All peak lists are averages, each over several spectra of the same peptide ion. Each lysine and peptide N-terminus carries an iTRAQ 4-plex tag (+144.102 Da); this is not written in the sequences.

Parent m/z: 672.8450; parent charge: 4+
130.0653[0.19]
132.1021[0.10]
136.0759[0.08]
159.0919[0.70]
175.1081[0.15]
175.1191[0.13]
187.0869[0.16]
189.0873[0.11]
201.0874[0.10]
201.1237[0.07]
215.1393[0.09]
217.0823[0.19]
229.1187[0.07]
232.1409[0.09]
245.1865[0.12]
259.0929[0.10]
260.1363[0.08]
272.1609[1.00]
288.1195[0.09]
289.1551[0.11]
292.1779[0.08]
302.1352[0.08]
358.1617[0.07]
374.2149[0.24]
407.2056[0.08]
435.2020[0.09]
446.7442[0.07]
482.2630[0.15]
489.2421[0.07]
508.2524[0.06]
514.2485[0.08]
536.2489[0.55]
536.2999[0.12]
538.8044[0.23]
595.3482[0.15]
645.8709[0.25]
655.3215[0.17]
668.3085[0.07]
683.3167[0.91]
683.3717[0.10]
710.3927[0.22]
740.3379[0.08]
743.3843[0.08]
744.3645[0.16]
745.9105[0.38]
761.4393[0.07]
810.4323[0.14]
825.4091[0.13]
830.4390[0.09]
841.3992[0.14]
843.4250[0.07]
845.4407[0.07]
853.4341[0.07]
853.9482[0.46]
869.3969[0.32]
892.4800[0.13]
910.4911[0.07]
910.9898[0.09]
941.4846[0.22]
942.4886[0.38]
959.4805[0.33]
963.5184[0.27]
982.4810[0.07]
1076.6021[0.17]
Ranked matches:
* DFEFWLSEAETLLAMKDQAR: 99%
Elemental formula: C116[13C]6H186N28[15N]2O36S
Calculated mass: 2687.3509 Da
Matched intensity: 63%
Bond coverage: 18 of 19
Peaks accounted for: 683.3167 (b4); 159.0919 (immonium W); 536.2489 (b3); 853.9482 (y14++); 745.9105 (y12++); 869.3969 (b5); 963.5184 (y7); 645.8709 (y10++); 374.2149 (y3); 538.8044 (y8++); 710.3927 (y11++); 217.0823 (int(SE)); 655.3215 (a4); 1076.6021 (y8); 482.2630 (y7++); 595.3482 (y9++); 841.3992 (a5); 810.4323 (y13++); 892.4800 (y6); 175.1191 (y1); 189.0873 (int(SE-CO)); 201.0874 (int(EA)); 910.9898 (y15++ isotope); 215.1393 (int(TL)); 288.1195 (int(SEA)); 232.1409 (a1); 260.1363 (b1); 302.1352 (int(AET)); 407.2056 (b2); 910.4911 (y15++); 201.1237 (int(LS)); 982.4810 (b6); 845.4407 (y14-NH3++); 446.7442 (y6++); 761.4393 (y5); 489.2421 (y4); 508.2524 (a3)

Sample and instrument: The sample originates from Plasmodium falciparum. Ions fragmented via HCD.